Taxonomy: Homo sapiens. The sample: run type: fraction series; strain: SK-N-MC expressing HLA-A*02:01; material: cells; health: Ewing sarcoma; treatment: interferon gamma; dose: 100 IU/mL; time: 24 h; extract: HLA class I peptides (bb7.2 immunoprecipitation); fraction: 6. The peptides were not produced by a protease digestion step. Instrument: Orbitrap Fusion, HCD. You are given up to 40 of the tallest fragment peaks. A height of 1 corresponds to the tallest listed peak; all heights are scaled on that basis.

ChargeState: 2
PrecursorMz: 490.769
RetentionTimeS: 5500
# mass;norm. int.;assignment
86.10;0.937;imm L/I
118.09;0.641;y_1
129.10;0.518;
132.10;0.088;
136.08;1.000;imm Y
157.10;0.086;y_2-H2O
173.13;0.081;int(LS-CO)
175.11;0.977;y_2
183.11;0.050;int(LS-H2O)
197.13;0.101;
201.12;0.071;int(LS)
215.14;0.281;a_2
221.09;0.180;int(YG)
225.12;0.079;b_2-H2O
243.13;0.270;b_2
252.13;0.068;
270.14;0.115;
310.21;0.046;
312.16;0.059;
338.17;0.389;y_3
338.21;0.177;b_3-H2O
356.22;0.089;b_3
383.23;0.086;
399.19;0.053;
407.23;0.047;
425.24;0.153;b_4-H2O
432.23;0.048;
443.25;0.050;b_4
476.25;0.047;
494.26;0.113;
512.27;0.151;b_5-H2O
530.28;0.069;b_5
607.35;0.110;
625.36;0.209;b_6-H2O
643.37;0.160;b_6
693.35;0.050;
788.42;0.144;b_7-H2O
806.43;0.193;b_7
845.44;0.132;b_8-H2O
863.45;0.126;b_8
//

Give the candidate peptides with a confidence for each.
ELLSSIYGV - 0.99

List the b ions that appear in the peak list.
b2, b3, b4, b5, b6, b7 and b8.

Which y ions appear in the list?
y1, y2 and y3.

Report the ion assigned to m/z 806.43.
m/z 806.43 is labelled b_7, which refers to the first 7 residues (ELLSSIY), charge 1+.

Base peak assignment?
The ion imm Y gives the peak at m/z 136.08; it corresponds to the immonium ion of tyrosine.